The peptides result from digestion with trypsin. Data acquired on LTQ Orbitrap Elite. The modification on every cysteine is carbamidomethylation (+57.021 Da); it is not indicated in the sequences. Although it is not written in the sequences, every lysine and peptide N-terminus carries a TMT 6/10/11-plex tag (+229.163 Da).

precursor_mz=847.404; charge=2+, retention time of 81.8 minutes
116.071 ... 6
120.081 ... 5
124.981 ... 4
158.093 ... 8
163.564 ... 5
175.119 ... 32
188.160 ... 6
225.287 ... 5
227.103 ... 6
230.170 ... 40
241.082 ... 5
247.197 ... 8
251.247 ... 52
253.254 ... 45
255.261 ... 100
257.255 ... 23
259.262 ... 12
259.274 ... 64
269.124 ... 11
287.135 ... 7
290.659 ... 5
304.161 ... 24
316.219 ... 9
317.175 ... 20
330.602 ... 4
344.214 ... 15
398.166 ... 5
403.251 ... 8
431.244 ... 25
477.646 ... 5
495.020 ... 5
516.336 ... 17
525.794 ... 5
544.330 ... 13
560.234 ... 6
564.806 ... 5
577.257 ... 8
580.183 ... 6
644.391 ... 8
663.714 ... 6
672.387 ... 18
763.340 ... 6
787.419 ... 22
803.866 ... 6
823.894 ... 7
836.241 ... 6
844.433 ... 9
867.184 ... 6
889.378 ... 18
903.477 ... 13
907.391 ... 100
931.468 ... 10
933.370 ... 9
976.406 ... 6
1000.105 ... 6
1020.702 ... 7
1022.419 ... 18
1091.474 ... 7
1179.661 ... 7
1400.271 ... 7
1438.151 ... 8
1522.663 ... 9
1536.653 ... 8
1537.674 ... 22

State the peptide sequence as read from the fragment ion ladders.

The precursor has m/z 847.404 and charge 2+, which gives a neutral mass of 1692.793 Da.

The y ladder begins at 19.018 (water plus a proton) and is read from the C-terminus:
y1 175.119: +156.101 = R
y2 304.161: +129.042 = E
y(n) 577.257: +273.096 = a gap, perhaps C(+57.02) + L/I, or S + W
y(n) 763.340: +186.083 = W
y(n) 907.391: +144.051 = a gap, perhaps G + S
y(n) 1022.419: +115.028 = a mass that would fit D
Mass difference, last y ion to MH+: 671.38 = residues not identified by this step

The b series goes from the N-terminus, and its starting value is a proton (1.007):
b1 344.214: +343.207 = N with the terminal +229.16
b2 431.244: +87.030 = S
b3 544.330: +113.086 = L/I
b4 672.387: +128.057 = Q
b5 787.419: +115.032 = a mass that would fit D
b6 844.433: +57.014 = G
b7 931.468: +87.035 = S

Result: NSLQ[115.032]GSW[273.096]ER, incomplete where a mass is shown. L is written for L/I.

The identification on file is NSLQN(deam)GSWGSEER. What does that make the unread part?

N(deam) accounts for the 115.032 gap (calc. 115.027).
GSE accounts for the 273.096 gap (calc. 273.096).
Total: 1692.791 Da calculated, 1692.793 Da from the precursor.

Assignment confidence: firm, 99%
Peaks accounted for: 158.093 is y1-NH3; 175.119 is y1; 230.170 is tag ion; 287.135 is y2-NH3; 304.161 is y2; 316.219 is a1; 344.214 is b1; 403.251 is a2; 431.244 is b2; 516.336 is a3; 544.330 is b3; 560.234 is y5-NH3; 577.257 is y5; 644.391 is a4; 672.387 is b4; 763.340 is y6; 787.419 is b5; 844.433 is b6; 889.378 is y8-H2O; 903.477 is a7; 907.391 is y8; 931.468 is b7; 1022.419 is y9